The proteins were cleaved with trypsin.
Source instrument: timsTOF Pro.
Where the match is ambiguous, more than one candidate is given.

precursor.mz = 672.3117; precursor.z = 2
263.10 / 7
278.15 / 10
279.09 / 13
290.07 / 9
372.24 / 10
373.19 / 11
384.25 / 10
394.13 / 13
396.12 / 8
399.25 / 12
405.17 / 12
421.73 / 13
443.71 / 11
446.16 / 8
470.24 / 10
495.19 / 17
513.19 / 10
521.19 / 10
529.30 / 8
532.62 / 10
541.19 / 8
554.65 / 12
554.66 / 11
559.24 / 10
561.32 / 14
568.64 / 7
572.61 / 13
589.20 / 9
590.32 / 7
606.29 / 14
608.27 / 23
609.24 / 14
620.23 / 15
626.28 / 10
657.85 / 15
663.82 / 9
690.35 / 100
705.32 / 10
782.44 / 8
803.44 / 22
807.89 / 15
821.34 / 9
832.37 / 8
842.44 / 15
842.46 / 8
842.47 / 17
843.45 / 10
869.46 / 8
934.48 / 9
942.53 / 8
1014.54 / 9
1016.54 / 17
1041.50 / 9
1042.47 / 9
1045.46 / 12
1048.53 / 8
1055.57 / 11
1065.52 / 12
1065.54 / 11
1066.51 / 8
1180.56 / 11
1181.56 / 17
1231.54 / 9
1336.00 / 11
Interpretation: YDDFIEC[Carbamidomethyl]LLR, almost certain
PTMs: carbamidomethylation on C7
Chemical formula: C60H90N14O19S
Monoisotopic mass: 1342.6227 Da
Explained intensity: 27%
Backbone bonds with an ion: 6 of 9
Cleavage: one end was not made by the enzyme
Fragment ions:
ion	m/z
b2	279.09
y3-NH3	384.25
b3	394.13
a4	513.19
b4	541.19
y4	561.32
y5	690.35
y6	803.44
y8-NH3	1048.53
y8	1065.54
y9	1180.56